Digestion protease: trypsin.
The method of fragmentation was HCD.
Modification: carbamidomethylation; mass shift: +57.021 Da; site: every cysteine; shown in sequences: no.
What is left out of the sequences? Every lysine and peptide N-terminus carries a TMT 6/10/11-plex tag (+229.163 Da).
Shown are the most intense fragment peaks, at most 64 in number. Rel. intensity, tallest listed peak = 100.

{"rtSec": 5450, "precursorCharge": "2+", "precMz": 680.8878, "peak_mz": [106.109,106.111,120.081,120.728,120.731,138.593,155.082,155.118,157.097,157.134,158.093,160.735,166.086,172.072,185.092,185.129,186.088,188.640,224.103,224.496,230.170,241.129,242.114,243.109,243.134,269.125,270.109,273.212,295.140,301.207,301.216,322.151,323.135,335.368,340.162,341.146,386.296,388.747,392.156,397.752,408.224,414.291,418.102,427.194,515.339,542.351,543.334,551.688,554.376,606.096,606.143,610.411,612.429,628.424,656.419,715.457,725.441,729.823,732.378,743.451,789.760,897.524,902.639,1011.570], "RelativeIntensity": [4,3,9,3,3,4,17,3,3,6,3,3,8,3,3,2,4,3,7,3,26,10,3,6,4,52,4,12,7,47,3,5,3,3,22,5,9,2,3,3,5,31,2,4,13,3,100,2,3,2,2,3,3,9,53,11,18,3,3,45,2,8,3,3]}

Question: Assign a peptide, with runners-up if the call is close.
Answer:
  AIELSPGNALF 99%

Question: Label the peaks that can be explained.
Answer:
y1 +F 166.086
b1 +A 301.207
b2 +I 414.291
b3 +E 543.334
b4 +L 656.419
b5 +S 743.451
b7 +PG 897.524
b8 +N 1011.570
b5-H2O 725.441
a1 273.212
a2 386.296
a3 515.339
a4 628.424
a5 715.457
internal PG 155.082
internal SP-CO 157.097
internal AL-CO 157.134
internal NA-CO 158.093
internal GN 172.072
internal SP 185.092
internal AL 185.129
internal NA 186.088
internal SPG-H2O 224.103
internal SPG 242.114
internal GNA 243.109
internal IE 243.134
internal PGN 269.125
internal PGNA 340.162
imm(F) 120.081
cleaved tag 230.170

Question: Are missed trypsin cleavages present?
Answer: Missed cleavages: none.

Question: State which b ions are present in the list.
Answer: b1, b2, b3, b4, b5, b7 and b8.

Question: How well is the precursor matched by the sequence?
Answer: The error is +0.7 ppm, given a calculated m/z of 680.8873.

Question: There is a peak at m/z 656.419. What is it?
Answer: m/z 656.419 corresponds to b4, i.e. the first 4 residues (AIEL), charge 1+.